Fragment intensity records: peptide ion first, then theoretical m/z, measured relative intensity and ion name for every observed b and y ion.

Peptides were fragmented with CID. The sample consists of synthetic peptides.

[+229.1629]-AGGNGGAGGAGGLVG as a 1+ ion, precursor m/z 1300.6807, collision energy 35
1225.65:100.0% b14
1126.58:90.0% b13
1013.50:38.0% b12
899.45:31.0% b10
828.42:23.0% b9
956.47:22.0% b11
714.37:21.0% b7
771.39:15.0% b8
643.34:14.0% b6
529.29:9.0% b4
586.31:6.0% b5
1000.48:3.0% y14
715.37:2.0% y10
772.39:2.0% y11
415.25:1.0% b3
530.29:1.0% y7
587.31:1.0% y8

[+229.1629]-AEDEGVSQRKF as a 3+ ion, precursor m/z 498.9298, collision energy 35
450.28:100.0% y3
665.37:68.0% y5
475.76:54.0% y8(2+)
545.28:41.0% b3
731.34:36.0% b5
674.32:29.0% b4
411.24:25.0% y7(2+)
333.19:16.0% y5(2+)
430.25:9.0% b2
830.41:9.0% b6
166.09:8.0% y1
578.34:8.0% y4
382.72:6.0% y6(2+)
601.30:6.0% b9(2+)
301.21:4.0% b1
294.18:3.0% y2
533.27:3.0% y9(2+)
764.44:3.0% y6
821.46:3.0% y7
225.64:1.0% y3(2+)
597.79:1.0% y10(2+)

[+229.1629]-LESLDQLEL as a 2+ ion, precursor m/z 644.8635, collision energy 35
343.25:100.0% b1
617.31:57.7% y5
915.50:53.8% b6
1028.58:42.3% b7
672.41:23.1% b4
472.30:15.4% b2
261.14:11.5% y2
787.44:11.5% b5
817.43:11.5% y7
502.29:7.7% y4
559.33:7.7% b3
946.47:7.7% y8
374.23:3.8% y3

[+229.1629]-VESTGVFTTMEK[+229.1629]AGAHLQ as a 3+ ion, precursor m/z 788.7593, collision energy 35
984.53:100.0% b15(2+)
703.38:84.0% b5
949.52:41.0% b7
884.98:34.0% b12(2+)
920.50:29.0% b13(2+)
802.45:14.0% b6
953.57:8.0% y7
1053.06:8.0% b16(2+)
596.32:7.0% y6
397.22:6.0% y3
525.28:6.0% y5
708.38:5.0% y11(2+)
1018.52:4.0% y17(2+)
1082.62:4.0% y8
1109.60:4.0% b17(2+)
458.28:3.0% b2
468.26:3.0% y4
477.29:3.0% y7(2+)
657.86:3.0% y10(2+)
1050.57:3.0% b8
260.16:2.0% y2
329.24:2.0% b1
545.31:2.0% b3
607.33:2.0% y9(2+)
646.36:2.0% b4
910.48:2.0% y15(2+)
1151.61:2.0% b9
1213.66:2.0% y9
1314.70:2.0% y10
1411.70:2.0% b11
541.81:1.0% y8(2+)
859.96:1.0% y14(2+)

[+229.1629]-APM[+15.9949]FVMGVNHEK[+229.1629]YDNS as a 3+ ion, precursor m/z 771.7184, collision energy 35
984.48:100.0% y6
1078.56:100.0% b8
561.27:75.0% y7(2+)
618.30:75.0% y8(2+)
696.34:75.0% y10(2+)
729.86:75.0% b11(2+)
855.44:75.0% y5
665.34:50.0% b10(2+)
692.36:50.0% b4
791.43:50.0% b5
1006.97:50.0% y15(2+)
1121.54:50.0% y7
1192.61:50.0% b9
1235.59:50.0% y8
301.21:25.0% b1
545.30:25.0% b3
922.47:25.0% b6
979.49:25.0% b7
1047.53:25.0% b14(2+)

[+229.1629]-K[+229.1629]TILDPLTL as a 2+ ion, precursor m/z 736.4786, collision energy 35
515.34:100.0% b5(2+)
1029.67:17.0% b5
620.41:15.0% b7(2+)
670.93:8.0% b8(2+)
671.40:6.0% y6
443.29:5.0% y4
563.87:5.0% b6(2+)
914.64:4.0% b4
457.83:3.0% b4(2+)
801.56:2.0% b3
558.31:1.0% y5
587.43:1.0% b1

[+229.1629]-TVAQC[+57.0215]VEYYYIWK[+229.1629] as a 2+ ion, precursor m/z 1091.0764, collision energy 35
1017.52:100.0% b7
562.36:93.0% y2
838.50:76.8% y4
1180.59:69.8% b8
1001.57:62.8% y5
925.97:60.4% y12(2+)
1343.65:58.2% b9
1619.80:58.2% b11
789.41:55.8% b5
1164.63:55.8% y6
629.38:51.2% b4
675.44:51.2% y3
1293.67:48.8% y7
1506.71:48.8% b10
430.29:44.2% b2
376.28:39.5% y1
888.48:39.5% b6
1392.74:37.2% y8
1552.77:32.6% y9
1751.87:30.2% y11
501.32:27.9% b3
1680.83:23.3% y10
331.22:16.3% b1
876.44:16.3% y11(2+)
1805.88:14.0% b12
1850.93:11.6% y12
696.87:4.7% y8(2+)
840.92:4.7% y10(2+)
647.34:2.3% y7(2+)
776.89:2.3% y9(2+)